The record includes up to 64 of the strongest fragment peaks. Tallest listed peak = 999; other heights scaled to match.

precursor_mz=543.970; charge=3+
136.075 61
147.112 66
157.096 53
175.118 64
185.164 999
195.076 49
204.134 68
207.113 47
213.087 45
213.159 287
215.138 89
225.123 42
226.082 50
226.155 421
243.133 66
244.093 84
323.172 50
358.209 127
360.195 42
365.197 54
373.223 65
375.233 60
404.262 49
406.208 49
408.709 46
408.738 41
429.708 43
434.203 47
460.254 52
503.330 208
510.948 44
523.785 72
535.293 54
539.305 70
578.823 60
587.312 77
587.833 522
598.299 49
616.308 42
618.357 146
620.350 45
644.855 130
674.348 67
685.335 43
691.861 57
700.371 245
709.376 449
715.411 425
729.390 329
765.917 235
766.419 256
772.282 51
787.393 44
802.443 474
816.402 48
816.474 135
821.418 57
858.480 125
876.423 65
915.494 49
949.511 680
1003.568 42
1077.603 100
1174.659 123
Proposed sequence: VIENPKFSPDVTRK
Certainty: confident, 99%
Competing matches: none close
Molecular formula: C73H120N20O22; Intensity explained: 76%; Bond coverage: 12 of 13; Taxon: Flavobacterium johnsoniae; Neutral mass: 1628.888 Da; Order not shown by the fragments: T12-R13
Interpreted peaks: 147.112 -> y1, 404.262 -> y3, 503.330 -> y4, 618.357 -> y5, 715.411 -> y6, 358.209 -> y6(2+), 802.443 -> y7, 949.511 -> y8, 1077.603 -> y9, 539.305 -> y9(2+), 1174.659 -> y10, 587.833 -> y10(2+), 644.855 -> y11(2+), 709.376 -> y12(2+), 765.917 -> y13(2+), 510.948 -> y13(3+), 213.159 -> b2, 915.494 -> b8, 578.823 -> y10-H2O(2+), 700.371 -> y12-H2O(2+), 535.293 -> b5-H2O, 185.164 -> a2, 213.087 -> internal-PD, 215.138 -> internal-IE-CO, 225.123 -> internal-IE-H2O, 226.082 -> internal-EN-H2O, 226.155 -> internal-PK, 243.133 -> internal-IE, 244.093 -> internal-EN, 373.223 -> internal-PKF, 460.254 -> internal-PKFS, 766.419 -> y13(2+) 13C

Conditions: The sample comes from Flavobacterium johnsoniae UW101. The proteins were cleaved with trypsin. The experiment used Orbitrap Fusion Lumos as its mass spectrometer.